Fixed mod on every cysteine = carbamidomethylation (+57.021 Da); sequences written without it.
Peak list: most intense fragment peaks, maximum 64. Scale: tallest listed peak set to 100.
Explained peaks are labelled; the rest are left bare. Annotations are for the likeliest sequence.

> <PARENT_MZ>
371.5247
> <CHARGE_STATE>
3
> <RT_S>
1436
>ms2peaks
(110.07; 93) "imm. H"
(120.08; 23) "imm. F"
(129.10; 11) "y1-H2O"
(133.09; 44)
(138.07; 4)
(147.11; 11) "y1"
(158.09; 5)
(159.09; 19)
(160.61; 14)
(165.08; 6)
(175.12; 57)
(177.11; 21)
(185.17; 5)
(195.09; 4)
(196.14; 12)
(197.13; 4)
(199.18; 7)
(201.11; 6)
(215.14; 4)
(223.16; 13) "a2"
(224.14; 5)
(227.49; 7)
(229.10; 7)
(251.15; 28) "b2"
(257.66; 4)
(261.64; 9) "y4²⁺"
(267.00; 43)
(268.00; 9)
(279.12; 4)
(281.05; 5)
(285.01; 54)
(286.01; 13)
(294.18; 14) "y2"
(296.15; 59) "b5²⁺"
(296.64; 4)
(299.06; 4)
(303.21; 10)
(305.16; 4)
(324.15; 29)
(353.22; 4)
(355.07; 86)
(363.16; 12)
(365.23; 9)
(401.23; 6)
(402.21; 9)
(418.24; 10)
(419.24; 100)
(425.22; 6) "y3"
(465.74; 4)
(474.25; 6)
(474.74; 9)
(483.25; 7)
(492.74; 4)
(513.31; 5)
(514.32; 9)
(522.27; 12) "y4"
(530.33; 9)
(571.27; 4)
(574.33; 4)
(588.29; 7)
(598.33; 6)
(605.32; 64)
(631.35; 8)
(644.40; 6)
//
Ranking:
1. HLPQDPMFK (firm, 99%)
Formula: C51H77N13O13S; Monoisotopic mass: 1111.5485 Da; Share of listed intensity explained: 26%; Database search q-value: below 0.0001; Observed mass: 1111.552 Da; Residues whose order the peaks leave open: H1-L2, P3-D5

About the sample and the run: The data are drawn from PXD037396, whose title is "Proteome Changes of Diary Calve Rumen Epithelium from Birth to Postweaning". The sample analysed here came from Bos taurus. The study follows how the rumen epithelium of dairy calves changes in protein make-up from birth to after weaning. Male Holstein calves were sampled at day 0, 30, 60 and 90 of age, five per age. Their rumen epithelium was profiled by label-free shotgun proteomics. The sample: strain: Holstein; material: rumen epithelium. For digestion, trypsin was used. Fragmentation by HCD; spectra measured on Q Exactive HF.